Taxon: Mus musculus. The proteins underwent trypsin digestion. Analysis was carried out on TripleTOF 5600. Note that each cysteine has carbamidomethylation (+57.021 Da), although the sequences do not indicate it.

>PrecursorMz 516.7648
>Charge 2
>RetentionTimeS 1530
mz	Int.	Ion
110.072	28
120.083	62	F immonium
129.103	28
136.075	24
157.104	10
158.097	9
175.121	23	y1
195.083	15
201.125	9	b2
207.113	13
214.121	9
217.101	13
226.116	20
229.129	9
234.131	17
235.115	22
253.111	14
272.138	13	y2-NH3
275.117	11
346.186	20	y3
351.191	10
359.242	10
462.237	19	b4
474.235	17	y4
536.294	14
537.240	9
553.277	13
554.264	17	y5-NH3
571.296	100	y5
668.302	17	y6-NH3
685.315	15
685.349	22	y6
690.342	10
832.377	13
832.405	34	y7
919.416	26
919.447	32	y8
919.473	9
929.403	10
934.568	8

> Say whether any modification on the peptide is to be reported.
Modifications to report: none.

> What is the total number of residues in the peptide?
9 residues in total.

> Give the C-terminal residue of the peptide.
Arginine, symbol R.

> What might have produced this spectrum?
ISFNPQGNR 99%

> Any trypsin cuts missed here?
It has none.

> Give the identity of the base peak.
The annotation at m/z 571.296 is y5, which stands for the last 5 residues (PQGNR), charge 1+.